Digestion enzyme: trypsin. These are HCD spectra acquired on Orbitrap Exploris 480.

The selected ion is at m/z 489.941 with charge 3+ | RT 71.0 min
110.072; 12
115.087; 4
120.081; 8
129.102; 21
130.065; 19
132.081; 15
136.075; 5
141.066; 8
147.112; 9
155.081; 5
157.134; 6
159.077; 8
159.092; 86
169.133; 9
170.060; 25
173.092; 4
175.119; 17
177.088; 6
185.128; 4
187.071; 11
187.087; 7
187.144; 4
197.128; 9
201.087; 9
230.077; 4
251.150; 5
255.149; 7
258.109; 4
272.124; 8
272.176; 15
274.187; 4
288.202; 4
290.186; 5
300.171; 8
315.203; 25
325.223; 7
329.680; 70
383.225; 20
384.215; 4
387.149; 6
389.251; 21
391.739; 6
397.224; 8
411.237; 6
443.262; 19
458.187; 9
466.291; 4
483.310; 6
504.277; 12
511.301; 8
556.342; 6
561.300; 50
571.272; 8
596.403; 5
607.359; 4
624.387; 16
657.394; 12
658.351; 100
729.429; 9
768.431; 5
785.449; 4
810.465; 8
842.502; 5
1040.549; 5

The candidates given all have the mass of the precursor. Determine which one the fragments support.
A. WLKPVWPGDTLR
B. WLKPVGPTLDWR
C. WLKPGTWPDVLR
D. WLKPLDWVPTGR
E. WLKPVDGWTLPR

Result: A, WLKPVWPGDTLR. Looking at matched b and y ions, we get 11 for A, 4 for B, 4 for C, 3 for D and 5 for E.

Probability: 99%
Peaks accounted for: int(PG) at 155.081, imm W at 159.092, int(PV-28) at 169.133, y(1) at 175.119, int(PV) at 197.128, a(2) at 272.176, y(2) at 288.202, b(2) at 300.171, int(KPV) at 325.223, y(6)^2 at 329.680, y(3) at 389.251, b(6)-17^2 at 397.224, b(3)-17 at 411.237, y(4) at 504.277, int(KPVW) at 511.301, y(5) at 561.300, b(5)-17 at 607.359, b(5) at 624.387, y(6) at 658.351, b(6) at 810.465, y(9) at 1040.549